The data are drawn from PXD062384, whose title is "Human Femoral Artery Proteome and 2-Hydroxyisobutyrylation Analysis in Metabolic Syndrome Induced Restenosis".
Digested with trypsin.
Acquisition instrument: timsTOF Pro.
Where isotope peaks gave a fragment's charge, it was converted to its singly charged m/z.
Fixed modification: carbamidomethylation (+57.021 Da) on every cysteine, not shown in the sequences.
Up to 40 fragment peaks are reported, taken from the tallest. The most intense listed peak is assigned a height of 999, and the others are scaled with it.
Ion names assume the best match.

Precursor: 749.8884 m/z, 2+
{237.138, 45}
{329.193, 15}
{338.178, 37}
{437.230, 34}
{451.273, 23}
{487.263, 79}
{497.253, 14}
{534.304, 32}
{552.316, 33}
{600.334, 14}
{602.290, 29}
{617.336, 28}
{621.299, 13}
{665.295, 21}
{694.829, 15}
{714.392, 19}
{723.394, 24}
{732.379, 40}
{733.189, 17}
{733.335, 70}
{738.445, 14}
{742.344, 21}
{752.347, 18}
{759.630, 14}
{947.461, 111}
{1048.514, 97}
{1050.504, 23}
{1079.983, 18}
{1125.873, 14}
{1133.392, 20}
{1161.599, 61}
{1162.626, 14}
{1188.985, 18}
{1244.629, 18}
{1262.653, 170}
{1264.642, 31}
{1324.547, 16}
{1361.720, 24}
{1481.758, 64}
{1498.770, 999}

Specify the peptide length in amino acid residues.
14 amino acid residues.

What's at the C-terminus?
Arginine (R)

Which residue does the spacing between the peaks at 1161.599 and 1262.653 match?
The gap equals 101.054 and corresponds to threonine (T), which has a residue mass of 101.048.

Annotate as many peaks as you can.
[(329.193, "y3 +PGR"), (487.263, "y5 +TG"), (602.290, "y6 +D"), (733.335, "y7 +M"), (947.461, "y9 +TL"), (1048.514, "y10 +T"), (1161.599, "y11 +L"), (1262.653, "y12 +T"), (1361.720, "y13 +V"), (237.138, "b2 +HV"), (338.178, "b3 +T"), (451.273, "b4 +L"), (552.316, "b5 +T"), (1244.629, "y12-H2O"), (534.304, "b5-H2O"), (1498.770, "precursor")]

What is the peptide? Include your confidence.
#1 HVTLTTLMDTGPGR	secure